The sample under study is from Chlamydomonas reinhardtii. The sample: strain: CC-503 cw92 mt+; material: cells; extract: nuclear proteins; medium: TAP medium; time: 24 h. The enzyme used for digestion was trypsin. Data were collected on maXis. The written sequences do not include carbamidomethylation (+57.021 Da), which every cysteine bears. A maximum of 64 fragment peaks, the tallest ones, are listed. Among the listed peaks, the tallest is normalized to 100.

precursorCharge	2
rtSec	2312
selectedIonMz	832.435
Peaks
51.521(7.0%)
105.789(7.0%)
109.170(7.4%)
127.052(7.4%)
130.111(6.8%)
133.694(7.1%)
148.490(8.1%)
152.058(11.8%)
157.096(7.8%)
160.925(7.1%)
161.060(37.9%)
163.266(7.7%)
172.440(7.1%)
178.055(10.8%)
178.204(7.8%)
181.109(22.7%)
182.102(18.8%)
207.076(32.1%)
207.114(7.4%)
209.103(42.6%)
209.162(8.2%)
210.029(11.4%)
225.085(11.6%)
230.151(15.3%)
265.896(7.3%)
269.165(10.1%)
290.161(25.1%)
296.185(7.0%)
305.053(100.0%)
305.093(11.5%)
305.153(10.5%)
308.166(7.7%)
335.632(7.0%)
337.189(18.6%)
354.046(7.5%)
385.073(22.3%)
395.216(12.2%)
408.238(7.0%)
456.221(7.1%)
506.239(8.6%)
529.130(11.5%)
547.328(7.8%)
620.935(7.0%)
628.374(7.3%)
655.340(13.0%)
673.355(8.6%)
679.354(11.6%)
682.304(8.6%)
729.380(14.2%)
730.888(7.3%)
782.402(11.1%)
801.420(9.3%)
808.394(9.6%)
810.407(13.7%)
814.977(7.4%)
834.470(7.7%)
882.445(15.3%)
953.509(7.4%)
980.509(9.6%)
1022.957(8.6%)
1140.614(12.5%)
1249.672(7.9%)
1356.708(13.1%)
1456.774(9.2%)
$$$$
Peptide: HAVSEGTKAVTKFTST (99%)
Mods: none
Formula: C72H118N20O25
Theoretical neutral mass: 1662.8577 Da
Bonds covered: 8 of 15
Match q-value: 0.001
Source protein: Histone H2B (CHLRE_01g062172v5, A8JCT1)
Species: Chlamydomonas reinhardtii
Residues the ladder does not order: H1-A2, S4-E5, G6-T7, A9-V10, T11-F13, S15-T16
What each peak is:
181.109 → a_2
209.103 → b_2
290.161 → b_3-18
308.166 → b_3
506.239 → b_5-18
682.304 → b_7
729.380 → b_14(2+)
782.402 → a_8
810.407 → b_8
980.509 → b_10
1140.614 → y_11
1356.708 → b_13